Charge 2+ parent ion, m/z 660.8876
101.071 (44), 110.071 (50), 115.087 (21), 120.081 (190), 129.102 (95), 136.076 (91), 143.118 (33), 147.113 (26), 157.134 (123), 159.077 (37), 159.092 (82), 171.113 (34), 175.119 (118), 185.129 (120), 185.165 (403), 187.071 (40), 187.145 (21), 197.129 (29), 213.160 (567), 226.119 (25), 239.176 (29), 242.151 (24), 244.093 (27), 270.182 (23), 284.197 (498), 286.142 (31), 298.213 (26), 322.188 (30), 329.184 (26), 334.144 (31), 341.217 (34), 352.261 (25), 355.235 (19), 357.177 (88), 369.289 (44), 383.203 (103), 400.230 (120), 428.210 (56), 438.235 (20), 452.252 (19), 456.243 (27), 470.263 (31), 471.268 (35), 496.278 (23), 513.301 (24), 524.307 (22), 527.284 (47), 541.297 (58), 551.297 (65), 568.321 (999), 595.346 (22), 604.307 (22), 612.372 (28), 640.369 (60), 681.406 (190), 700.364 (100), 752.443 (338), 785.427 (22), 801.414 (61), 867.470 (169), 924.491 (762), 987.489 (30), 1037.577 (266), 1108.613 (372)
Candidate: VLALGDALPAPQR
Probability correct: 99%
Molecular formula: C59H101N17O17 | Theoretical neutral mass: 1319.7561 Da | Mass error: +3.4 ppm | Matched intensity: 80% | Bonds covered: 10 of 12 | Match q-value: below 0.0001 | Protein: Beta-lactamase (blaPen, A0A345IT65) | Measured neutral mass: 1319.761 Da
Fragment ions: imm Q 101.07 | int(LG-CO) 143.12 | int(LA-CO) 157.13 | int(DA-CO) 159.08 | int(LG) 171.11 | y1 175.12 | int(LA) 185.13 | a2 185.17 | int(DA) 187.07 | b2 213.16 | int(PQ) 226.12 | int(ALG) 242.15 | int(GDA) 244.09 | b3 284.20 | int(LGD) 286.14 | int(LAL) 298.21 | int(LALG) 355.24 | int(ALGD) 357.18 | y3-NH3 383.20 | y3 400.23 | y4 471.27 | y5-NH3 551.30 | y5 568.32 | a7 612.37 | b7 640.37 | y6 681.41 | y7 752.44 | y8 867.47 | y9 924.49 | y10 1037.58 | y11 1108.61

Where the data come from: In terms of species, the sample is from Burkholderia sp. H5.7(2011). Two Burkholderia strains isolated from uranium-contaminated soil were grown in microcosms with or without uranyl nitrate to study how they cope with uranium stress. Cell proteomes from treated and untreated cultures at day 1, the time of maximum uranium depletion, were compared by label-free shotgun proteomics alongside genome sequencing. Experimental condition: strain: SRS-46; genome: SAMN08567954; material: cells; treatment: untreated (no uranium); dose: 0 µM uranium; time: 1 day; medium: 4 M medium with 0.04% yeast extract. The digestion used trypsin. Data acquired on Q Exactive.